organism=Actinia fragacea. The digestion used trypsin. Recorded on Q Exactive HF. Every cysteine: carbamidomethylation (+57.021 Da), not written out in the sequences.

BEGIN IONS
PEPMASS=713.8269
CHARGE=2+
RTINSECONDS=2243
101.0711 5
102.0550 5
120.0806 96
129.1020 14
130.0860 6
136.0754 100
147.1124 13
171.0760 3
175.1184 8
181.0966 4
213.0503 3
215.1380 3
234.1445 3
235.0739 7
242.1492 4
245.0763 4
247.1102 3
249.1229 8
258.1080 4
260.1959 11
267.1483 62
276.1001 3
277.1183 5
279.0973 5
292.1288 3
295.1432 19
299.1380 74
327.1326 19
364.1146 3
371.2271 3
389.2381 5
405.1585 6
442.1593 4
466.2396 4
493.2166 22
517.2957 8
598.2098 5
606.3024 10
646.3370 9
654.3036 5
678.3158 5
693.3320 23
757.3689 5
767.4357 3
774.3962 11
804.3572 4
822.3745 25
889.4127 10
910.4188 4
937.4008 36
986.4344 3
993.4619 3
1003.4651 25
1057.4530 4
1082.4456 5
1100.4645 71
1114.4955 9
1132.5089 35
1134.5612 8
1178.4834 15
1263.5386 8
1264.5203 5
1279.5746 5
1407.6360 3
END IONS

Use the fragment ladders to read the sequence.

The precursor at m/z 713.8269 with charge 2+ has a neutral mass of 1425.639 Da.

From the C-terminus, the y series, with water plus one proton (19.018) as its origin:
y1 147.1124: +128.0946 = K
y2 260.1959: +113.0835 = L/I
y3 389.2381: +129.0422 = E
y4 517.2957: +128.0576 = Q
y5 646.3370: +129.0413 = E
y6 774.3962: +128.0592 = Q
y8 1003.4651: +229.0689 = possibly D + N (order not shown)
y9 1132.5089: +129.0438 = E
y10 1279.5746: +147.0657 = F
Remainder from the last y ion to MH+: 147.07 = F

Partial sequence: FFE[229.0689]QEQELK. I and L are not distinguished.

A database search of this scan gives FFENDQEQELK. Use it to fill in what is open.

ND weighs 229.070, for the gap of 229.0689.
Whole peptide: calculated 1425.641 Da, measured 1425.639.

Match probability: 99%
Peak identities: 101.0711 -> immonium Q, 102.0550 -> immonium E, 120.0806 -> immonium F, 129.1020 -> y1-H2O, 130.0860 -> y1-NH3, 147.1124 -> y1, 260.1959 -> y2, 267.1483 -> a2, 295.1432 -> b2, 371.2271 -> y3-H2O, 389.2381 -> y3, 517.2957 -> y4, 646.3370 -> y5, 757.3689 -> y6-NH3, 774.3962 -> y6, 986.4344 -> y8-NH3, 1003.4651 -> y8, 1114.4955 -> y9-H2O, 1132.5089 -> y9, 1279.5746 -> y10
Further peaks fit a co-eluting peptide: YYYDESIGTCR/2 at m/z 713.80, with 175.1184 -> y1, 327.1326 -> b2, 493.2166 -> y4, 606.3024 -> y5, 693.3320 -> y6, 822.3745 -> y7, 937.4008 -> y8, 1100.4645 -> y9